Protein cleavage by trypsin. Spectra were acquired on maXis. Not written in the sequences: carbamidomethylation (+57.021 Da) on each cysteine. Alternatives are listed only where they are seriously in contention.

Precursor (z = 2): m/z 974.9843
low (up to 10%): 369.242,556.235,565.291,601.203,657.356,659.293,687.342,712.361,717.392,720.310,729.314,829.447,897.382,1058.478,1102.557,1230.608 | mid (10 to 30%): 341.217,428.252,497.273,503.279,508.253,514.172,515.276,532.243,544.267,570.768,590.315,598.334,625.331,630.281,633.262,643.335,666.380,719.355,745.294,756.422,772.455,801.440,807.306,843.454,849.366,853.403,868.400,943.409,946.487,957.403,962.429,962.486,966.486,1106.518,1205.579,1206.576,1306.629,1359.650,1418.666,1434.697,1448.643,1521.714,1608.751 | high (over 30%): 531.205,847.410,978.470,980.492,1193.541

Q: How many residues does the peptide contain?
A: The peptide is 17 residues long.

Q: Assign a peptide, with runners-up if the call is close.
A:
1) VLQSSQLSCVQESDLQK (99%)

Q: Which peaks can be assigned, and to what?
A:
* 341.217 = b_3+
* 428.252 = b_4+
* 497.273 = b_5-H2O+
* 503.279 = y_4+
* 515.276 = b_5+
* 590.315 = y_5+
* 625.331 = b_6-H2O+
* 643.335 = b_6+
* 719.355 = y_6+
* 756.422 = b_7+
* 843.454 = b_8+
* 847.410 = y_7+
* 946.487 = y_8+
* 966.486 = parent-NH3++
* 1102.557 = b_10+
* 1106.518 = y_9+
* 1193.541 = y_10+
* 1230.608 = b_11+
* 1306.629 = y_11+
* 1359.650 = b_12+
* 1434.697 = y_12+
* 1521.714 = y_13+
* 1608.751 = y_14+

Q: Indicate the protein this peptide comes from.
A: Ubiquinone biosynthesis monooxygenase COQ6, mitochondrial (COQ6, A0A5S9XFA2), residues 170 to 186.